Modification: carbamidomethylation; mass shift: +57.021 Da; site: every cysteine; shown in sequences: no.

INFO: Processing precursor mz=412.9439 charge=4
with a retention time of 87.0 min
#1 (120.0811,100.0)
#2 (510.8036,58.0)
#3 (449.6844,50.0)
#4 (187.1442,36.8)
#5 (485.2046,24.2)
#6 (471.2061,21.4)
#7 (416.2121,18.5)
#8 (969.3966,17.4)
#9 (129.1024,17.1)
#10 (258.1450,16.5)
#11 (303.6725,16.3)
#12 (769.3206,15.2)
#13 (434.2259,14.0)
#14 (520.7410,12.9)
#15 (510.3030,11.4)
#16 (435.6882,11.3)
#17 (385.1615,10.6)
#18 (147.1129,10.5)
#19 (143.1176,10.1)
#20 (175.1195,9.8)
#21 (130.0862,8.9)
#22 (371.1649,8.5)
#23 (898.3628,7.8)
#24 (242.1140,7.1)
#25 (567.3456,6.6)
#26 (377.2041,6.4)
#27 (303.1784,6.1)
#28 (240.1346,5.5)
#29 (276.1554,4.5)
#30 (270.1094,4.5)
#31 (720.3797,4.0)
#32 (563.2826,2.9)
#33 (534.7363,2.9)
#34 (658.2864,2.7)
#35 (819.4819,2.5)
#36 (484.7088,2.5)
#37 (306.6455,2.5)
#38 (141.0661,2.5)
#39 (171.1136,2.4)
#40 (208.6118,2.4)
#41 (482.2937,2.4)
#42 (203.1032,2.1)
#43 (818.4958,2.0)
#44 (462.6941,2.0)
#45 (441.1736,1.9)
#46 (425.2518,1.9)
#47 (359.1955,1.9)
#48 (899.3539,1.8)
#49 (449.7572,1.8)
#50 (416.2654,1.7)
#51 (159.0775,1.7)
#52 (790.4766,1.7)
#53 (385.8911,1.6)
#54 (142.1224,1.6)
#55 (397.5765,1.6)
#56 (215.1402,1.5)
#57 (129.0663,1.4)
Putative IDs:
- VNLQFEEAVFGTEK plus a calcium ion in place of two protons (+37.947 Da), site not determined | probable
Organism: Streptococcus mutans
Peaks accounted for: 120.0811 (imm. F); 129.1024 (y1-H2O); 130.0862 (y1-NH3); 147.1129 (y1); 208.6118 (y4-H2O^2); 258.1450 (y2-H2O); 276.1554 (y2); 359.1955 (y3-H2O); 377.2041 (y3); 416.2121 (y4-H2O); 434.2259 (y4); 563.2826 (y5-H2O); 769.3206 (b6); 898.3628 (b7); 969.3966 (b8)

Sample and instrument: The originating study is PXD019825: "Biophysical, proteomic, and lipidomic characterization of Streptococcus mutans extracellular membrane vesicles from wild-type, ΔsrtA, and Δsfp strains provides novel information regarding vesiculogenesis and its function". Origin (species): Streptococcus mutans serotype C. Proteins were cut into peptides with trypsin. Instrument: Q Exactive HF.